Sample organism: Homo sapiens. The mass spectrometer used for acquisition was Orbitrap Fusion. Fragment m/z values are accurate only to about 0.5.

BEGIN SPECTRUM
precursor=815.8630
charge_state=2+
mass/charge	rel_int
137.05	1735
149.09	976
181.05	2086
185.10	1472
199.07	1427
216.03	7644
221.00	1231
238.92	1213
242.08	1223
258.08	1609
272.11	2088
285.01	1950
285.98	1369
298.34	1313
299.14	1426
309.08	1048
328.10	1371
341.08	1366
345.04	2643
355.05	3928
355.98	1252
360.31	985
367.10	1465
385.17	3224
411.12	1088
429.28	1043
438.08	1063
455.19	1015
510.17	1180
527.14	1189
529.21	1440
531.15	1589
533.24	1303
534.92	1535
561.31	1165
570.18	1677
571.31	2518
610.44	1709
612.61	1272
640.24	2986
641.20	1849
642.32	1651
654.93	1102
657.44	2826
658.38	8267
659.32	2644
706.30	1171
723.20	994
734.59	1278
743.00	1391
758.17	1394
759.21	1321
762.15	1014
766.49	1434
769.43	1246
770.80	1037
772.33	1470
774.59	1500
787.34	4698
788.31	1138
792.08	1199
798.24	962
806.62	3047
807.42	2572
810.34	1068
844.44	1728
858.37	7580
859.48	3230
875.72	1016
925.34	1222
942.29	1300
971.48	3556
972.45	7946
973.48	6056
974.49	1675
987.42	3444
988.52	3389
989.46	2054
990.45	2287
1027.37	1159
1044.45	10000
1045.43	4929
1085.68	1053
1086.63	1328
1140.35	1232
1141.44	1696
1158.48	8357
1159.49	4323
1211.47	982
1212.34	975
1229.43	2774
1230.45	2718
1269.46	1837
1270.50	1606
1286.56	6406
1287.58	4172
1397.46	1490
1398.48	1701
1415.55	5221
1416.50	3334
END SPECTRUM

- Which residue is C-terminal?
  Arginine (R)

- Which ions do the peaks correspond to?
  y1 (185.10); y2 (272.11); y3 (385.17); y5 (571.31); y6 (658.38); y7 (787.34); y8 (858.37); y9 (987.42); y10 (1044.45); y11 (1158.48); y13 (1286.56); y14 (1415.55); y15 2+ (772.33); b2 (216.03); b3 (345.04); b9 (844.44); y10-NH3 (1027.37); y11-NH3 (1141.44); y12-H2O (1211.47); b2-NH3 (199.07); b3-NH3 (328.10); b5-H2O (455.19); b6-NH3 (570.18); y12 or b13-NH3 (1229.43); precursor-H2O 2+ (806.62); y6 isotope (659.32); y7 isotope (788.31); y8 isotope (859.48); y10 isotope (1045.43); y11 isotope (1159.49); y13 isotope (1287.58); y14 isotope (1416.50)

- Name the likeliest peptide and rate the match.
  {"SQEGANGEAESGELSR(+10.01)": "99%"}

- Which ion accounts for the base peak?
  The ion at m/z 1044.45 is y10, corresponding to the last 10 residues (GEAESGELSR), charge 1+.

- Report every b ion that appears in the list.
  b2, b3 and b9.